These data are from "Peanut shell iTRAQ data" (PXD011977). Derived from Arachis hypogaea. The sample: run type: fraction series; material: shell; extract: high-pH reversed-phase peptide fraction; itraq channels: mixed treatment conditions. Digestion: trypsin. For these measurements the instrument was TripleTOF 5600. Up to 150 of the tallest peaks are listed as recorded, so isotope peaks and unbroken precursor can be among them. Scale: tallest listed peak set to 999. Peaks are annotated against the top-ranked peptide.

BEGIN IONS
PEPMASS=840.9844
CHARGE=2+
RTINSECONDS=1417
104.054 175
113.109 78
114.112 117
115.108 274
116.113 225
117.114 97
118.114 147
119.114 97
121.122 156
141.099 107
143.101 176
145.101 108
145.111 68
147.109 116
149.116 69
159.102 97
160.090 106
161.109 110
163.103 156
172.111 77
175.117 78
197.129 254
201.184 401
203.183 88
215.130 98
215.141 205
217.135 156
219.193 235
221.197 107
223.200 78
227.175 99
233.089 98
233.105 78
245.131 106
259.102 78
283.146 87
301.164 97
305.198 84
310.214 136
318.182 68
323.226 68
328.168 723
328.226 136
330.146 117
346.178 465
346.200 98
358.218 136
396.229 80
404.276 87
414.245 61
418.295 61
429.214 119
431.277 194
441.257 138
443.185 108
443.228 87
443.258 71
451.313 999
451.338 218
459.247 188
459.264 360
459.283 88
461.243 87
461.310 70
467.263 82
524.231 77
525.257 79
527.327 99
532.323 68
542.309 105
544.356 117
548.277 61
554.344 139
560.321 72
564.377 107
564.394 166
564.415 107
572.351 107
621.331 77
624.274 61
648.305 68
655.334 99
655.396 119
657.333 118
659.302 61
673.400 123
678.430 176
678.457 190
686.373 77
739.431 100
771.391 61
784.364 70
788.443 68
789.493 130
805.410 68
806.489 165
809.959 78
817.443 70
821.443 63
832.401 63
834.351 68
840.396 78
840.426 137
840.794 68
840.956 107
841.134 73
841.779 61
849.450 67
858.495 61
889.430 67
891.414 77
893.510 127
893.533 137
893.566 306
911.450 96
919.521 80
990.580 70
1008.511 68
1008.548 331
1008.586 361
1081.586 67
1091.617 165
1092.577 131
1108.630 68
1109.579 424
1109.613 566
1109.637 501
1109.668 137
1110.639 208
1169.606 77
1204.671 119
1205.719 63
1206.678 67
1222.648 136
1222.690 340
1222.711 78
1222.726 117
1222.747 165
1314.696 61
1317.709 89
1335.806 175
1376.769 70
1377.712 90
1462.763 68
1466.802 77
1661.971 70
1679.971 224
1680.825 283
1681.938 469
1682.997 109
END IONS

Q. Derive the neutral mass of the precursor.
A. 1679.954 Da, the result of (m/z minus 1.00728) times 2.

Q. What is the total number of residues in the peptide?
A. The peptide is 12 residues long.

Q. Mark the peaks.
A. 451.313 y1 +K[iTRAQ8plex] | 564.394 y2 +I | 678.457 y3 +N | 806.489 y4 +Q | 893.533 y5 +S | 1008.548 y6 +D | 1109.613 y7 +T | 1222.690 y8 +L | 1466.802 y10 +ML | 215.141 b2 +LT | 346.178 b3 +M | 459.264 b4 +L | 572.351 b5 +L | 673.400 b6 +T | 1091.617 y7-H2O | 1092.577 y7-NH3 | 1204.671 y8-H2O | 197.129 b2-H2O | 328.168 b3-H2O | 441.257 b4-H2O | 554.344 b5-H2O | 655.396 b6-H2O | 318.182 a3 | 104.054 immonium M | 113.109 reporter ion | 114.112 reporter ion | 115.108 reporter ion | 116.113 reporter ion | 117.114 reporter ion | 118.114 reporter ion | 119.114 reporter ion | 121.122 reporter ion

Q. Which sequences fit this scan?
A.
* LTMLLTDSQNIK[iTRAQ8plex]: almost certain

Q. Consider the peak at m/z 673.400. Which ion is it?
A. For m/z 673.400, the assignment is b6: the first 6 residues (LTMLLT), charge 1+.

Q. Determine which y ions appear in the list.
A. y1, y2, y3, y4, y5, y6, y7, y8 and y10.